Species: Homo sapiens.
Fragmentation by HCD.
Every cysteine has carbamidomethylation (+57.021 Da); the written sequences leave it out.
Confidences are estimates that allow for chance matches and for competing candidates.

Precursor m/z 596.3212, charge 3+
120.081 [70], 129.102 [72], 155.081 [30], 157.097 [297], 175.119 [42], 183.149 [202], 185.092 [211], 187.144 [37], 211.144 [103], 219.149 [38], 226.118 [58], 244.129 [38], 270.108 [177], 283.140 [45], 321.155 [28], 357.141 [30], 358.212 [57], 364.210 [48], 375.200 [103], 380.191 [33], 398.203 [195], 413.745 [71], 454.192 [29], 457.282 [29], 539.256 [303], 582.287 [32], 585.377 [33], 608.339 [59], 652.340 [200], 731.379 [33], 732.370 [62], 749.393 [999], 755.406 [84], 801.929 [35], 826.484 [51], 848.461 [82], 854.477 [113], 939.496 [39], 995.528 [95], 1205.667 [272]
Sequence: PSPGDKPIFVPLSNYR (firm, 99%)
Precursor error: +0.2 ppm; Species: Homo sapiens; Observed mass: 1785.942 Da; Stretches of unproven order: P1-S2, P3-D5, P7-I8, S13-Y15
Labelled peaks:
175.119 y1
539.256 y4
652.340 y5
749.393 y6
375.200 y6^2
848.461 y7
995.528 y8
1205.667 y10
801.929 y14^2
185.092 b2
454.192 b5
582.287 b6
939.496 b9
731.379 y6-H2O
732.370 y6-NH3
321.155 b4-H2O
157.097 a2
155.081 PG internal
183.149 PI-CO internal
211.144 PI internal
244.129 DK internal
270.108 PGD internal
357.141 SPGD internal
358.212 PIF internal
398.203 PGDK internal
457.282 PIFV internal
608.339 PGDKPI internal
120.081 F immonium